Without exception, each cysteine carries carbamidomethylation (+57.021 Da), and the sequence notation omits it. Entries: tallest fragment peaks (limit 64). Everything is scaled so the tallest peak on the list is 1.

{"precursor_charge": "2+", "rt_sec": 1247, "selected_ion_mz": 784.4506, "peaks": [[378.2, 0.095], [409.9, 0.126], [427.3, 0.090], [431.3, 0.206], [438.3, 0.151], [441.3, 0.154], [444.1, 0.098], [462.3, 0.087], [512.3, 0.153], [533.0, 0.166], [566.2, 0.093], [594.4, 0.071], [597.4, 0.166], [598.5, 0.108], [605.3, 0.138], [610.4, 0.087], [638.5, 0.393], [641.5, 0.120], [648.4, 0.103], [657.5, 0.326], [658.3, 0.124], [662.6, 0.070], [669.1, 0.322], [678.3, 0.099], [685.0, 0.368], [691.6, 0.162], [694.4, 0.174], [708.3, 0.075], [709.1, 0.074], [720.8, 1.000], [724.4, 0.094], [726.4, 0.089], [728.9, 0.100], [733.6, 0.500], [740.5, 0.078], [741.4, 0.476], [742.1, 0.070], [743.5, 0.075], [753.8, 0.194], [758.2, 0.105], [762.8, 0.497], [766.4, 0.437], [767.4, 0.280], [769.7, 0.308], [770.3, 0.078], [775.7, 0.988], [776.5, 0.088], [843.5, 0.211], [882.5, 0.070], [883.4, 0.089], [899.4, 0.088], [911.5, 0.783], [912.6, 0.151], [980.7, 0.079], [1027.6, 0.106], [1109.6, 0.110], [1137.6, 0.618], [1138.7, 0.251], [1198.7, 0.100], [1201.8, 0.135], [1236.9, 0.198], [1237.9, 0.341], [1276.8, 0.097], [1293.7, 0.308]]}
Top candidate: LTRGLGAGANPEVGKK
Confidence in the match: 99%
Calculated monoisotopic mass: 1566.8842 Da; Share of listed intensity explained: 32%; Backbone bonds with an ion: 6 of 15; Protein's organism: Bacillus subtilis; Order not shown by the fragments: L1-L5, G6-A7, A9-N10, P11-E12, V13-G14
Annotation: parent-H2O++ = 775.7, b10 = 911.5, b12 = 1137.6, y6 = 657.5, b14 = 1293.7, b12 M+1 = 1138.7, y4 = 431.3, b10 M+1 = 912.6, a7 = 641.5, y11 = 1027.6, b14-NH3 = 1276.8, b8 = 726.4, y9 = 899.4, a11 = 980.7, b8-H2O = 708.3, y9-NH3 = 882.5

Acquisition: Organism of origin: Bacillus subtilis subsp. subtilis str. 168. Experimental condition: strain: 168 trp+; material: cells; extract: Lys-C digest; method: LTQ Orbitrap Elite, CID. Fragmentation was done with CID. Fragment tolerance: 0.5 m/z.